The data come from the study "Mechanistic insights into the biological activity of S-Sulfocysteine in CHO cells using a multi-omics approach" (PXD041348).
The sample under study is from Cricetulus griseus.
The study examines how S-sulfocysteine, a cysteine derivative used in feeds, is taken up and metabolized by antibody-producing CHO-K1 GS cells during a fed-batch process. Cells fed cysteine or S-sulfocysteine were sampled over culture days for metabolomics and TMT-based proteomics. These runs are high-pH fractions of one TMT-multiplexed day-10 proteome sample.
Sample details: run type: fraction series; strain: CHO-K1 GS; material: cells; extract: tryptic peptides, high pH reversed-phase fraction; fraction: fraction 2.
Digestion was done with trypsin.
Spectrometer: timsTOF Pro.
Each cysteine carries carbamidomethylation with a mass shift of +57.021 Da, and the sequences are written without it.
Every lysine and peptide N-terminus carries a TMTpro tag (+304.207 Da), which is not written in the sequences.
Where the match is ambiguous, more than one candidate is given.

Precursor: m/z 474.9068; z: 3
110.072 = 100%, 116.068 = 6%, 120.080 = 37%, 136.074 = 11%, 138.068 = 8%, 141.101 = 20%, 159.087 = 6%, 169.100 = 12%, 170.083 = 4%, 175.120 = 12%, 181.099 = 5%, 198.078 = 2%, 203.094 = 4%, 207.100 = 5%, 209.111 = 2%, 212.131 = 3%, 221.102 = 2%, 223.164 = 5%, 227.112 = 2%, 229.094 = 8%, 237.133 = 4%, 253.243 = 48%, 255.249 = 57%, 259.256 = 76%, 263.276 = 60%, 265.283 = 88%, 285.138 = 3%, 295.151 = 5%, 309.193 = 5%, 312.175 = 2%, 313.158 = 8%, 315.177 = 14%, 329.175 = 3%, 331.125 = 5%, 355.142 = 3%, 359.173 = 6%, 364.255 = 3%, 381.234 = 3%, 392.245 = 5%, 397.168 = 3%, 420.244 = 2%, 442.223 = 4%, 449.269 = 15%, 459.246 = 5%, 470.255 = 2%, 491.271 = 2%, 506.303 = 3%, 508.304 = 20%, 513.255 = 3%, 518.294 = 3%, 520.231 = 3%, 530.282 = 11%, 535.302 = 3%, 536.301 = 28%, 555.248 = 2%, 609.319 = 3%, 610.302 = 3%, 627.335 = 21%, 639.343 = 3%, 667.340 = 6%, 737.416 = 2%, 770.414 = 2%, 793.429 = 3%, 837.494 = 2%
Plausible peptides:
#1 SGSMEPAFHR [99%]
Chemical formula: C55[13C]7H96N16[15N]2O18S | Monoisotopic mass: 1421.7046 Da | Error: -4.2 ppm | Matched intensity: 35% | Bonds covered: 9 of 9 | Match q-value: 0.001 | Cleavage: one end was not made by the enzyme
Peak labels: 110.072 imm(H) | 120.080 imm(F) | 536.301 b3 | 627.335 y5 | 508.304 a3 | 449.269 b2 | 175.120 y1 | 530.282 y4 | 667.340 b4 | 295.151 y2-17 | 459.246 y3 | 392.245 b1 | 442.223 y3-17 | 639.343 a4 | 610.302 y5-17 | 513.255 y4-17 | 364.255 a1 | 518.294 b3-18 | 312.175 y2